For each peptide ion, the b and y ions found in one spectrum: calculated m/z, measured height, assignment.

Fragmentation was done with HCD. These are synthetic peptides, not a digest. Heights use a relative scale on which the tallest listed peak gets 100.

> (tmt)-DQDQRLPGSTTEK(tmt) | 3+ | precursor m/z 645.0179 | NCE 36
345.197	15	b1
376.276	15	y1
436.725	23	b5++
473.256	8	b2
474.764	8	y7++
493.267	4	b6++
505.318	8	y2
588.283	100	b3
606.366	8	y3
673.385	96	y10++
707.414	8	y4
716.341	4	b4
779.389	4	b12++
794.446	4	y5
794.928	12	y12++
851.467	8	y6
948.520	35	y7
1061.604	8	y8

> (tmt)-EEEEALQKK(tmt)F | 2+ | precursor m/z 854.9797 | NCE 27
359.213	20	b1
488.255	26	b2
523.344	33	y2
772.440	100	b9++
1186.615	16	b8
1221.704	10	y8
1350.747	8	y9

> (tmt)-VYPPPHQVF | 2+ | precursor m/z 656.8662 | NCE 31
166.086	10	y1
329.239	13	b1
393.213	3	y3
460.763	58	b6++
492.302	89	b2
524.792	100	b7++
530.272	3	y4
574.327	18	b8++
589.355	22	b3
627.325	3	y5
686.407	6	b4
724.378	6	y6
783.460	1	b5
821.430	9	y7
920.519	21	b6
984.494	2	y8